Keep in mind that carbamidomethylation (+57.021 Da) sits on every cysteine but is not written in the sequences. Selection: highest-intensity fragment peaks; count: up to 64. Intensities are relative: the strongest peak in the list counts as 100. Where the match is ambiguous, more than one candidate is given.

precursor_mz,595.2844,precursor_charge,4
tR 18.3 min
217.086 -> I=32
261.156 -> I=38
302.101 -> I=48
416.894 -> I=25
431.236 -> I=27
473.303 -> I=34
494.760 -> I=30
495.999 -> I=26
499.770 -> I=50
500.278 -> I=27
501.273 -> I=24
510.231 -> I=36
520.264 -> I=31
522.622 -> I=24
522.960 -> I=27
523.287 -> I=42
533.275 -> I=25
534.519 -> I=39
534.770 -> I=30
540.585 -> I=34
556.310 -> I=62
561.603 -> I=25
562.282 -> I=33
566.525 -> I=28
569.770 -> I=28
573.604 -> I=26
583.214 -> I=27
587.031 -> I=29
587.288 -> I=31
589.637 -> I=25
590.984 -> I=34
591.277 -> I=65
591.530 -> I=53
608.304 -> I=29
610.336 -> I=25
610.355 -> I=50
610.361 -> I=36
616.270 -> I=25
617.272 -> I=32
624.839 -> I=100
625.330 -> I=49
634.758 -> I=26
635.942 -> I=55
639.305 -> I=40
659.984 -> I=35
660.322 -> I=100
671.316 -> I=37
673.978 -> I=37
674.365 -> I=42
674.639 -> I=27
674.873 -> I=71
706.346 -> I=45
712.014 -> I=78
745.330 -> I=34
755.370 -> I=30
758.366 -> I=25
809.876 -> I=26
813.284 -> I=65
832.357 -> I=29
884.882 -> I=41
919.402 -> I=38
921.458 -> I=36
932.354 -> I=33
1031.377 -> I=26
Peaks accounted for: 217.086 = a2; 261.156 = y2; 302.101 = b3; 416.894 = y10^3; 431.236 = y7^2; 473.303 = y4; 499.770 = y8^2; 522.622 = y13^3; 522.960 = y13^3 13C; 556.310 = y9^2; 566.525 = y19^4; 610.361 = y5; 624.839 = y10^2; 635.942 = b16^3; 659.984 = y16^3; 674.365 = y11^2; 712.014 = y18^3; 813.284 = b7; 884.882 = b15^2; 1031.377 = b9
Peptide matches:
  DEGVHCDFAVHLHNHHLVNK - secure, 99%
Mods: only the fixed ones; Matched intensity: 36%; Order not fixed by the main ion series: H5-D7, F8-A9, N14-H15, L17-V18, N19-K20

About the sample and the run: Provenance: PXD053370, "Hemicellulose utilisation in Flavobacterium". Species sampled: Flavobacterium sp. F52. The sample: strain: DSM2064 (UW101); material: whole cells; medium: minimal A medium with xyloglucan. Proteolytic enzyme: trypsin. Instrument for these spectra: Orbitrap Fusion.